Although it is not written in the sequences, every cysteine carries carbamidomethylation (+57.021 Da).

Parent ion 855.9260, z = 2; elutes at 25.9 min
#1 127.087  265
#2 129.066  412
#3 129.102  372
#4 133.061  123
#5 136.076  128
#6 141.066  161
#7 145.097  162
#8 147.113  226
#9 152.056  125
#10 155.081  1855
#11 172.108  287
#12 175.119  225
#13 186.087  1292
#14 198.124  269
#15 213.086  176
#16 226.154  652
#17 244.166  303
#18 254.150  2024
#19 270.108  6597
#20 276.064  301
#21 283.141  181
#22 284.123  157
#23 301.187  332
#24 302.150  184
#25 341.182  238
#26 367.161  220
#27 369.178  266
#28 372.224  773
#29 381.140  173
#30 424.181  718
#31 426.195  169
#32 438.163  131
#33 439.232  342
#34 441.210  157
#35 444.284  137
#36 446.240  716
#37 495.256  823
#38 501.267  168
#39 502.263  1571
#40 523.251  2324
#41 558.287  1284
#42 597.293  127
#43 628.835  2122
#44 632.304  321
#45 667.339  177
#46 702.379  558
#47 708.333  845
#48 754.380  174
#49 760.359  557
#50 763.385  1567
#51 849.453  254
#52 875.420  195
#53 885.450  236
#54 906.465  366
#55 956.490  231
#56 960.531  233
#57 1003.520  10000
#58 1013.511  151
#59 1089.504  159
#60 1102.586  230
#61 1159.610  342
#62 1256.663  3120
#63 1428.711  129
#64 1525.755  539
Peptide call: unassigned
Neutral mass: 1709.837 Da

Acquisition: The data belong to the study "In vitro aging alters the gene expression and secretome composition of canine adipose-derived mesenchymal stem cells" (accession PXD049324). organism=Canis lupus familiaris. Conditions of this sample: strain: adipose-derived mesenchymal stem cells; material: secretome (conditioned culture medium); health: healthy donor; medium: serum-free DMEM low glucose, 48 h; extract: TCA/deoxycholate protein precipitation, trypsin digest. Protease used: trypsin. The mass spectrometer was Q Exactive Plus.